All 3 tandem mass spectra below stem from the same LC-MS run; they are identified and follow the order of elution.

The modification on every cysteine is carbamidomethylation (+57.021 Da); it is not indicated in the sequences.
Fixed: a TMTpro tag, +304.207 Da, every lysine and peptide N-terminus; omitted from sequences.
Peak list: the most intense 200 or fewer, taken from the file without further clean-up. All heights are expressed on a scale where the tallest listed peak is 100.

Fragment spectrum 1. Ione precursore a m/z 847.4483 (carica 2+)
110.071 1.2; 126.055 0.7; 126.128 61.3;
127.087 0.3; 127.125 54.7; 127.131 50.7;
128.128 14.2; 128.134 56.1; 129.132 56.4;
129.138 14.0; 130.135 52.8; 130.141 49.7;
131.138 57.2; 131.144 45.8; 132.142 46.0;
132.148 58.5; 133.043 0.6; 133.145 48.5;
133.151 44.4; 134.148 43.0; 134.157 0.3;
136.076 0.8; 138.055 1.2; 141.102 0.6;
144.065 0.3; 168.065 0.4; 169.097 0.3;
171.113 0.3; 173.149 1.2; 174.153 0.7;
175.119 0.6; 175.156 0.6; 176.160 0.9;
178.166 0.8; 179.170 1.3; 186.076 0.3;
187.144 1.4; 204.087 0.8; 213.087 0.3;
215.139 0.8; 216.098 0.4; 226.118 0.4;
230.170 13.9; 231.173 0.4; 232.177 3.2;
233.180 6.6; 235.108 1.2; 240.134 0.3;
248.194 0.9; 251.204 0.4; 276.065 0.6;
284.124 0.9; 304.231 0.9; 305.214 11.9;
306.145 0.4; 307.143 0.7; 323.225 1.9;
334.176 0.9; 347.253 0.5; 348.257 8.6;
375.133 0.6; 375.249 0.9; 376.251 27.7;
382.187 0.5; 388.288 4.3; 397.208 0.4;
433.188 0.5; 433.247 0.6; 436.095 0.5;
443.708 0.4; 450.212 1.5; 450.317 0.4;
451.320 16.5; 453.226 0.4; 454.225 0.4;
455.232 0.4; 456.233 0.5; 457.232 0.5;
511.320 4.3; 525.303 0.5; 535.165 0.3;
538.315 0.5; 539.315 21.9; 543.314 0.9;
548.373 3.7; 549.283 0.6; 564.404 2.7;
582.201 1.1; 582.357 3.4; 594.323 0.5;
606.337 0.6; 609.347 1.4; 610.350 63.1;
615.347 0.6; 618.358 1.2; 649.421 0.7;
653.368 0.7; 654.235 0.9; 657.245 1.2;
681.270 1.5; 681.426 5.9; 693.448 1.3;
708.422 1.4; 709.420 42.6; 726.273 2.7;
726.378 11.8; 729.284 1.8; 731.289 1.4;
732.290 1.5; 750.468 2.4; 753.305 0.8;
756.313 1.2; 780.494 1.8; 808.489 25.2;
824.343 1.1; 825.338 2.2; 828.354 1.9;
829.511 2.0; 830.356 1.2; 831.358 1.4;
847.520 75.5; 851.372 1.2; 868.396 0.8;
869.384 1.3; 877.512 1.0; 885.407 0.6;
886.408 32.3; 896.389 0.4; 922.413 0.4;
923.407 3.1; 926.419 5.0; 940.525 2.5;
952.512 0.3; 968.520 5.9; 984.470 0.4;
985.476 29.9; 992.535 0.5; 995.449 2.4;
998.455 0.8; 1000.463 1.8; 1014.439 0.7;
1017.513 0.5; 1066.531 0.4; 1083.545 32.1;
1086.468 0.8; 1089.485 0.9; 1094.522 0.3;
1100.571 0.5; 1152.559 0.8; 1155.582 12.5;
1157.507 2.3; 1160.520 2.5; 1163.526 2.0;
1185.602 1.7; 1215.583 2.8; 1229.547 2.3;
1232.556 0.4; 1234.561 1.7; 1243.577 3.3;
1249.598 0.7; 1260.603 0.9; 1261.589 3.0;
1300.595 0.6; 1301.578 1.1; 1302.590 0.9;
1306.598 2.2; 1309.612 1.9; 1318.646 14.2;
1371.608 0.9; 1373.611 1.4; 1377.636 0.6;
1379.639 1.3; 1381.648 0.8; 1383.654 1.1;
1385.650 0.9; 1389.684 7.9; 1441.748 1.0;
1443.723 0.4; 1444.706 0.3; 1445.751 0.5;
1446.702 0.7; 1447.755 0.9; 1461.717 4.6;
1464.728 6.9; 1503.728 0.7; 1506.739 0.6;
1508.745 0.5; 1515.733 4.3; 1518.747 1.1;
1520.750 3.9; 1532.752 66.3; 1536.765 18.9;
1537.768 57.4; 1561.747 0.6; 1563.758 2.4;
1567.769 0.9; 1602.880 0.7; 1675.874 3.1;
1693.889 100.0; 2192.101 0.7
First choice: AYAVVCDCK (0.99)
Chemical formula: C61[13C]14H122N14[15N]4O21S2; Mass error: -0.2 ppm; Bonds covered: 8 of 8; Protein's organism: Rattus norvegicus; Observed mass: 1692.882 Da; Order not shown by the fragments: none
Ions assigned:
* 126.128 = tag reporter
* 127.125 = tag reporter
* 127.131 = tag reporter
* 128.128 = tag reporter
* 128.134 = tag reporter
* 129.132 = tag reporter
* 129.138 = tag reporter
* 130.135 = tag reporter
* 130.141 = tag reporter
* 131.138 = tag reporter
* 131.144 = tag reporter
* 132.142 = tag reporter
* 132.148 = tag reporter
* 133.043 = immonium C(cam)
* 133.145 = tag reporter
* 133.151 = tag reporter
* 134.148 = tag reporter
* 134.157 = tag reporter
* 136.076 = immonium Y
* 171.113 = AV internal
* 235.108 = YA internal
* 276.065 = CD internal
* 305.214 = tag ion
* 334.176 = YAV internal
* 348.257 = a1
* 375.133 = VCD internal
* 376.251 = b1
* 433.247 = YAVV internal
* 436.095 = CDC internal
* 443.708 = y4^2
* 451.320 = y1
* 511.320 = a2
* 535.165 = VCDC internal
* 539.315 = b2
* 582.357 = a3
* 594.323 = y2-NH3
* 610.350 = b3
* 681.426 = a4
* 709.420 = b4
* 726.378 = y3
* 780.494 = a5
* 808.489 = b5
* 868.396 = y4-H2O
* 869.384 = y4-NH3
* 886.408 = y4
* 940.525 = a6
* 968.520 = b6
* 985.476 = y5
* 1066.531 = y6-H2O
* 1083.545 = b7
* 1155.582 = y7
* 1215.583 = a8
* 1243.577 = b8
* 1318.646 = y8
* 1693.889 = p

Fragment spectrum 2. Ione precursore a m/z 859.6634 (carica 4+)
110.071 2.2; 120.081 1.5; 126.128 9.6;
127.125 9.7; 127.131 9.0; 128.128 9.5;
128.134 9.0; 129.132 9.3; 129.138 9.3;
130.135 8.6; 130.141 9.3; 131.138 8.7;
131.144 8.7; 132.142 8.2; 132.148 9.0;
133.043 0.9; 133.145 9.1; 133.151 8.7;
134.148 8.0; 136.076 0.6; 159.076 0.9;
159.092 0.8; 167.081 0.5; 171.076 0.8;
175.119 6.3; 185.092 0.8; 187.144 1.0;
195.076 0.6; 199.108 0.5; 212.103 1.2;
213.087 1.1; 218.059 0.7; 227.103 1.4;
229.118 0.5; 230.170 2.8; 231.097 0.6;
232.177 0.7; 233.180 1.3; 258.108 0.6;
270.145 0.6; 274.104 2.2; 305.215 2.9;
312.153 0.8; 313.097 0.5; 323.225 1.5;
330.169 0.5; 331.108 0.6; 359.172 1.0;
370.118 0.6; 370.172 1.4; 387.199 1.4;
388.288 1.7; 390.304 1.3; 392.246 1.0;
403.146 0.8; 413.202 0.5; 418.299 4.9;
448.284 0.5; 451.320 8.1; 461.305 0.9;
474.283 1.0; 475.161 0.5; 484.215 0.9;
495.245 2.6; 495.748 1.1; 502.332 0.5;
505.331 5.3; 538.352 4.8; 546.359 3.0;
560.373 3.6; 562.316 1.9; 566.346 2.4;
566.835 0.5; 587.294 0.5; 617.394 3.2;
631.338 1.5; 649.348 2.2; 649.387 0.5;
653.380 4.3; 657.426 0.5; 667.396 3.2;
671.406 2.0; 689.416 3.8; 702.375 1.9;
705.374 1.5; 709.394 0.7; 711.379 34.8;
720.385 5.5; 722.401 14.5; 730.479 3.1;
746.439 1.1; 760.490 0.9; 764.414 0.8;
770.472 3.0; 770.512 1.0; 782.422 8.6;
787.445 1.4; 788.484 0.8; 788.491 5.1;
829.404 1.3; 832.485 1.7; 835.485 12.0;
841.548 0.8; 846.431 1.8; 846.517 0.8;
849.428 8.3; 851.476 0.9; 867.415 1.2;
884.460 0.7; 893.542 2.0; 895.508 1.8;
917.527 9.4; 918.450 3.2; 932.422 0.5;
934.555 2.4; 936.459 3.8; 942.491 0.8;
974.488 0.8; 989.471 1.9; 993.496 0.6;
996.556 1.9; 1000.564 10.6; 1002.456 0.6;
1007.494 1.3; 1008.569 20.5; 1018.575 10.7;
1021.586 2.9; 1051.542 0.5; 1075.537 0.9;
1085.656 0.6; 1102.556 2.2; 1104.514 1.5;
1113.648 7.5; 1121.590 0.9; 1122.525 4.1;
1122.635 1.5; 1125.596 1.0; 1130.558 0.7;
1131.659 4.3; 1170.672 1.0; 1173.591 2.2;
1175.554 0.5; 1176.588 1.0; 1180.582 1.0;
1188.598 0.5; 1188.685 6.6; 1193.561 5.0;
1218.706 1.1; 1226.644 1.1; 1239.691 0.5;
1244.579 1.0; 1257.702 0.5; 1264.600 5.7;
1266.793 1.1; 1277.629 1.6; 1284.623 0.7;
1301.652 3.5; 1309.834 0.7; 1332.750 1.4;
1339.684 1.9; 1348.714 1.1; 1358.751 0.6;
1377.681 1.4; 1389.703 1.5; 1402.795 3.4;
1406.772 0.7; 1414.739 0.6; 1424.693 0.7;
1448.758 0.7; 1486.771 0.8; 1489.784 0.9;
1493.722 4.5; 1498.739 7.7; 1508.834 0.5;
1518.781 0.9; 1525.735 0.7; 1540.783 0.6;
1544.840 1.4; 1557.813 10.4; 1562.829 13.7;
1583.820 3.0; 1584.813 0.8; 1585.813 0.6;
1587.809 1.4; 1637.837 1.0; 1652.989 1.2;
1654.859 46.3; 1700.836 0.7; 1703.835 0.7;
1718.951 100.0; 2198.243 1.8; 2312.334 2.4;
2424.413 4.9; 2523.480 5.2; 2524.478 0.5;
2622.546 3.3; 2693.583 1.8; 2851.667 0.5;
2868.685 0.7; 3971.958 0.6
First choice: GAESAESADAAIMNNDPNFTETIDESK (0.90)
Chemical formula: C131[13C]14H229N33[15N]4O56S; Mass error: -1.0 ppm; Bonds covered: 18 of 26; Protein's organism: Rattus norvegicus; Observed mass: 3434.624 Da; Order not shown by the fragments: G1-E3, M13-F19
Ions assigned:
* 120.081 = immonium F
* 126.128 = tag reporter
* 127.125 = tag reporter
* 127.131 = tag reporter
* 128.128 = tag reporter
* 128.134 = tag reporter
* 129.132 = tag reporter
* 129.138 = tag reporter
* 130.135 = tag reporter
* 130.141 = tag reporter
* 131.138 = tag reporter
* 131.144 = tag reporter
* 132.142 = tag reporter
* 132.148 = tag reporter
* 133.145 = tag reporter
* 133.151 = tag reporter
* 134.148 = tag reporter
* 305.215 = tag ion
* 451.320 = y1
* 538.352 = y2
* 562.316 = b3
* 631.338 = b4-H2O
* 649.348 = b4
* 649.387 = y3-H2O
* 667.396 = y3
* 702.375 = b5-H2O
* 720.385 = b5
* 764.414 = y4-H2O
* 782.422 = y4
* 849.428 = b6
* 895.508 = y5
* 918.450 = b7-H2O
* 936.459 = b7
* 996.556 = y6
* 1007.494 = b8
* 1104.514 = b9-H2O
* 1122.525 = b9
* 1125.596 = y7
* 1175.554 = b10-H2O
* 1193.561 = b10
* 1226.644 = y8
* 1264.600 = b11
* 1377.681 = b12

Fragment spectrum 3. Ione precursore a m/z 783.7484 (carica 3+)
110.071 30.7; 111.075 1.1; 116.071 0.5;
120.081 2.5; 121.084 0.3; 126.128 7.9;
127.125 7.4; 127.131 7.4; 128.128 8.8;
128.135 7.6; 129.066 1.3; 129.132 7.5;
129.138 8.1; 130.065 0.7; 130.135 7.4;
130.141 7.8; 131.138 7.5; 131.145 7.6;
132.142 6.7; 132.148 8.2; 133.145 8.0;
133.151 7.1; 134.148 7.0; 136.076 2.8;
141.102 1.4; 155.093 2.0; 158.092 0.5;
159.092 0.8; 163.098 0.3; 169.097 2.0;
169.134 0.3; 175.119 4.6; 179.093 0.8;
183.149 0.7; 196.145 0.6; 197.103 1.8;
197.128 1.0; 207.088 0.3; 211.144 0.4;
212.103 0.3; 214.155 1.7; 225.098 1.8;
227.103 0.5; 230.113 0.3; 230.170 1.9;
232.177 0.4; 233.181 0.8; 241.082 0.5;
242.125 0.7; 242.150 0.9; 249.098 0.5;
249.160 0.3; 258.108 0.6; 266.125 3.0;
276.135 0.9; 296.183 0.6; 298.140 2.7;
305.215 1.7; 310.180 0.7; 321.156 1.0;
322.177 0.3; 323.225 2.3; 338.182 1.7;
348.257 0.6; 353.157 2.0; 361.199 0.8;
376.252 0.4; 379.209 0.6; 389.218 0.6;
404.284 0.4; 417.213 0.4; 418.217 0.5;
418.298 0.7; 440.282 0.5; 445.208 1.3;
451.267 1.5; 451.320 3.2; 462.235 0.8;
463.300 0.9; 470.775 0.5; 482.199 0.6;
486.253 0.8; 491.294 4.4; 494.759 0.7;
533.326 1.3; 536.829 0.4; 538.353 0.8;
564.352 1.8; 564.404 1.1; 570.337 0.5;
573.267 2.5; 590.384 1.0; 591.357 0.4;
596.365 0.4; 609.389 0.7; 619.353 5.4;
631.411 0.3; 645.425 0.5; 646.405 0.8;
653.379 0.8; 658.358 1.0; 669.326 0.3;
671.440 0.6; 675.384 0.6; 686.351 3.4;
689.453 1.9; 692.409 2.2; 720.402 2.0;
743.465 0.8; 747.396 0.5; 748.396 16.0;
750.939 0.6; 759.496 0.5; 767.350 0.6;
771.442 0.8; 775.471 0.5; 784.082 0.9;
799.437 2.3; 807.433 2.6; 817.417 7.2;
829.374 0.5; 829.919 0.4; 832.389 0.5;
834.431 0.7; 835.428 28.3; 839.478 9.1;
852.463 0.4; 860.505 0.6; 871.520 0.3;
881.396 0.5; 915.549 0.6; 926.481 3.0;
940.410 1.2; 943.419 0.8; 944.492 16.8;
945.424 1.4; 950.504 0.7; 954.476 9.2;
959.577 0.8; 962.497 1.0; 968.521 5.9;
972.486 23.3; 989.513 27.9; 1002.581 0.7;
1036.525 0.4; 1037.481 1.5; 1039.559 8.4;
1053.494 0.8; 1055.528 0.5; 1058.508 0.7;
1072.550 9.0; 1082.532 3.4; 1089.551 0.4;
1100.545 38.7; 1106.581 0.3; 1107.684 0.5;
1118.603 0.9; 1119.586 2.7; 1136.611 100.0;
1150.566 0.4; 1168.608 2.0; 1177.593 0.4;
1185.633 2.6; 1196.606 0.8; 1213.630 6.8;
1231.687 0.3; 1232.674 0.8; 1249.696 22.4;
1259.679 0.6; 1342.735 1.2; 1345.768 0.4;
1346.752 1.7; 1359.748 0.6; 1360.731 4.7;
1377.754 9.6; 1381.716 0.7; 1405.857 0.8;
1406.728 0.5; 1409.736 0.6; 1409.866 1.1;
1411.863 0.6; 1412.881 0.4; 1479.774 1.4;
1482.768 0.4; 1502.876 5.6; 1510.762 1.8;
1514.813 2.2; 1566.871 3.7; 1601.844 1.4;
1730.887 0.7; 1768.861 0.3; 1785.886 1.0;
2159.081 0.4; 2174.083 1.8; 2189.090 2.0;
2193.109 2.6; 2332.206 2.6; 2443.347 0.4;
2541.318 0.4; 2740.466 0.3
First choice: WQESHQLPAEFQLLYR (0.99)
Chemical formula: C103[13C]7H162N26[15N]2O29; Mass error: -0.2 ppm; Bonds covered: 15 of 15; Protein's organism: Rattus norvegicus; Observed mass: 2348.223 Da; Order not shown by the fragments: none
Ions assigned:
* 110.071 = immonium H
* 111.075 = immonium H isotope
* 120.081 = immonium F
* 121.084 = immonium F isotope
* 126.128 = tag reporter
* 127.125 = tag reporter
* 127.131 = tag reporter
* 128.128 = tag reporter
* 128.135 = tag reporter
* 129.132 = tag reporter
* 129.138 = tag reporter
* 130.135 = tag reporter
* 130.141 = tag reporter
* 131.138 = tag reporter
* 131.145 = tag reporter
* 132.142 = tag reporter
* 132.148 = tag reporter
* 133.145 = tag reporter
* 133.151 = tag reporter
* 134.148 = tag reporter
* 136.076 = immonium Y
* 141.102 = PA-CO internal
* 158.092 = y1-NH3
* 159.092 = immonium W
* 169.097 = PA internal
* 175.119 = y1
* 183.149 = LP-CO internal
* 197.103 = SH-CO internal
* 207.088 = SH-H2O internal
* 211.144 = LP internal
* 214.155 = QL-CO internal
* 225.098 = SH internal
* 230.113 = QE-CO internal
* 242.150 = QL internal
* 258.108 = QE internal
* 266.125 = HQ internal
* 276.135 = FQ internal
* 298.140 = PAE internal
* 305.215 = tag ion
* 321.156 = y2-NH3
* 338.182 = y2
* 353.157 = SHQ internal
* 379.209 = HQL internal
* 389.218 = FQL internal
* 445.208 = PAEF internal
* 451.267 = y3
* 463.300 = a1
* 482.199 = QESH internal
* 491.294 = b1
* 564.352 = y4
* 573.267 = PAEFQ internal
* 591.357 = a2
* 619.353 = b2
* 675.384 = y5-NH3
* 686.351 = PAEFQL internal
* 692.409 = y5
* 720.402 = a3
* 748.396 = b3
* 807.433 = a4
* 817.417 = b4-H2O
* 835.428 = b4
* 839.478 = y6
* 944.492 = a5
* 950.504 = y7-H2O
* 954.476 = b5-H2O
* 968.521 = y7
* 972.486 = b5
* 1039.559 = y8
* 1072.550 = a6
* 1082.532 = b6-H2O
* 1100.545 = b6
* 1118.603 = y9-H2O
* 1119.586 = y9-NH3
* 1136.611 = y9
* 1185.633 = a7
* 1196.606 = b7-NH3
* 1213.630 = b7
* 1231.687 = y10-H2O
* 1232.674 = y10-NH3
* 1249.696 = y10
* 1359.748 = y11-H2O
* 1360.731 = y11-NH3
* 1377.754 = y11
* 1381.716 = b9
* 1482.768 = a10
* 1510.762 = b10
* 1514.813 = y12
* 1601.844 = y13
* 1730.887 = y14
* 1768.861 = b12-NH3
* 1785.886 = b12
Probably co-isolated: DIPLQSAATLGVNPCTAYR [z=3] - b2 533.326, b4 743.465, y6 767.350, b5 871.520, y7 881.396, y9 1037.481, y10 1150.566

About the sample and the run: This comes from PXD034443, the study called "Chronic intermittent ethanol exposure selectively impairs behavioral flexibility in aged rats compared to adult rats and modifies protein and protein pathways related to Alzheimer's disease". Sample source (organism): Rattus norvegicus. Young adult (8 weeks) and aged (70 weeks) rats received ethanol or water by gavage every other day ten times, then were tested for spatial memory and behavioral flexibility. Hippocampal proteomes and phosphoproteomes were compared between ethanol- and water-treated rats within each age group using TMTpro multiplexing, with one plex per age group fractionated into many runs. Recorded for this sample: material: hippocampus; time: young adult (8 weeks old at start); tmt mix: ethanol gavage and water gavage rats; fraction: 5. Enzymatic digestion was performed using trypsin. Spectrometer: Q Exactive HF.